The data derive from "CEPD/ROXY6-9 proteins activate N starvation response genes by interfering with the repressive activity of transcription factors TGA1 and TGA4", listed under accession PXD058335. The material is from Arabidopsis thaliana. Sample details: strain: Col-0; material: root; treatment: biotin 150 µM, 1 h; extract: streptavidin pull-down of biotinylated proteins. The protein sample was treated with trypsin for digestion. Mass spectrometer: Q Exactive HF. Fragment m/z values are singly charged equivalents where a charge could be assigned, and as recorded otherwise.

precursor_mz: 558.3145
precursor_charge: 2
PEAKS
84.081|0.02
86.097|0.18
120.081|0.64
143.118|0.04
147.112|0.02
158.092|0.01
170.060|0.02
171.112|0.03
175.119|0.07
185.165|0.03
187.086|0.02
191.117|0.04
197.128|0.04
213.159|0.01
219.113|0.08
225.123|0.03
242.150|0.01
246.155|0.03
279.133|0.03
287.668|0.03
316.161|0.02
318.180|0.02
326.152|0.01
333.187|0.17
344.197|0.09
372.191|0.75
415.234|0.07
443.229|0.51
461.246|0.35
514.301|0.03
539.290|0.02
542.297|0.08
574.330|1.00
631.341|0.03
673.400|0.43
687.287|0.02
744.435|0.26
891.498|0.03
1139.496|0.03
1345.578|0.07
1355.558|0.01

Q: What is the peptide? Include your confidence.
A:
* (-17.03)-QLFAVLQSAR (high, 99%)

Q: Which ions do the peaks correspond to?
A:
| m/z | ion |
|---|---|
| 175.119 | y1 +R |
| 246.155 | y2 +A |
| 333.187 | y3 +S |
| 461.246 | y4 +Q |
| 574.330 | y5 +L |
| 287.668 | y5^2 |
| 673.400 | y6 +V |
| 744.435 | y7 +A |
| 891.498 | y8 +F |
| 225.123 | b2 +(-17.03)-QL |
| 372.191 | b3 +F |
| 443.229 | b4 +A |
| 542.297 | b5 +V |
| 158.092 | y1-NH3 |
| 316.161 | y3-NH3 |
| 197.128 | a2 |
| 344.197 | a3 |
| 415.234 | a4 |
| 514.301 | a5 |
| 143.118 | int(AV-CO) |
| 171.112 | int(AV) |
| 185.165 | int(VL-CO) |
| 191.117 | int(FA-CO) |
| 213.159 | int(VL) |
| 219.113 | int(FA) |
| 242.150 | int(LQ) |
| 318.180 | int(FAV) |
| 86.097 | Imm-L/I |
| 120.081 | Imm-F |